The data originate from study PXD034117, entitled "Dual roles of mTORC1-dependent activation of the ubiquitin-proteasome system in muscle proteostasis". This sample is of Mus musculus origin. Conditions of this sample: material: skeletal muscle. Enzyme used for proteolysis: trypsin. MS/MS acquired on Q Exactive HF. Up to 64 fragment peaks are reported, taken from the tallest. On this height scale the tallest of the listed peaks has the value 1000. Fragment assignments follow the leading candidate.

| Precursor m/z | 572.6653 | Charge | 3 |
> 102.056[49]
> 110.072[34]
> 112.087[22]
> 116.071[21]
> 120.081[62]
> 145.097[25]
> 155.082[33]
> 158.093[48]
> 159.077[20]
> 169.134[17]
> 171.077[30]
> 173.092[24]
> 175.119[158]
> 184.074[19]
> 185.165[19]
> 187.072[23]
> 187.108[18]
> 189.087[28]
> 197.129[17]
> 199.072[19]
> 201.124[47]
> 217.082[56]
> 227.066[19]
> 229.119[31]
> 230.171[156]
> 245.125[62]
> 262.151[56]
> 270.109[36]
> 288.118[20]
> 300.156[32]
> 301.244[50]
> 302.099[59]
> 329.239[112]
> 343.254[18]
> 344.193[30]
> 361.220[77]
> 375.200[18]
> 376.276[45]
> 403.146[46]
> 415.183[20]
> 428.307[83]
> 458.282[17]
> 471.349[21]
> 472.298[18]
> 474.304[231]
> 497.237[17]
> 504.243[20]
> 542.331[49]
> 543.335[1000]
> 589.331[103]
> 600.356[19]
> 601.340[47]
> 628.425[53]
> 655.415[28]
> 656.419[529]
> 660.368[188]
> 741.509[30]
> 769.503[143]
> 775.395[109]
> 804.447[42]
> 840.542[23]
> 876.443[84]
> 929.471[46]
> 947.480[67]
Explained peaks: y1 +R 175.12 | y2 +S 262.15 | y3 +V 361.22 | y4 +I 474.30 | y5 +D 589.33 | y6 +A 660.37 | y7 +D 775.40 | y8 +T 876.44 | y9 +A 947.48 | b1 +(tmt)-V 329.24 | b2 +V 428.31 | b3 +D 543.34 | b4 +L 656.42 | b5 +L 769.50 | b6 +A 840.54 | y1-NH3 158.09 | y2-NH3 245.13 | y3-NH3 344.19 | y9-H2O 929.47 | a1 301.24 | a4 628.43 | a5 741.51 | int. AT-CO 145.10 | int. AT-H2O 155.08 | int. DA-CO 159.08 | int. AT 173.09 | int. DA 187.07 | int. VS 187.11 | int. TD-CO 189.09 | int. TD-H2O 199.07 | int. DL-CO 201.12 | int. TD 217.08 | int. DL 229.12 | int. ATD-H2O 270.11 | int. ATD 288.12 | int. ADI 300.16 | int. DAD 302.10 | int. TDAD 403.15 | int. DADI 415.18 | imm(R-NH3) 112.09 | intact tag 230.17
Assignment: (tmt)-VVDLLATDADIVSR
Confidence in the match: 99%
Chemical formula: C72[13C]4H131N18[15N]O25 | Monoisotopic mass: 1714.9668 Da | Backbone bonds with an ion: 13 of 13 | Neutral mass: 1714.974 Da | Stretches of unproven order: none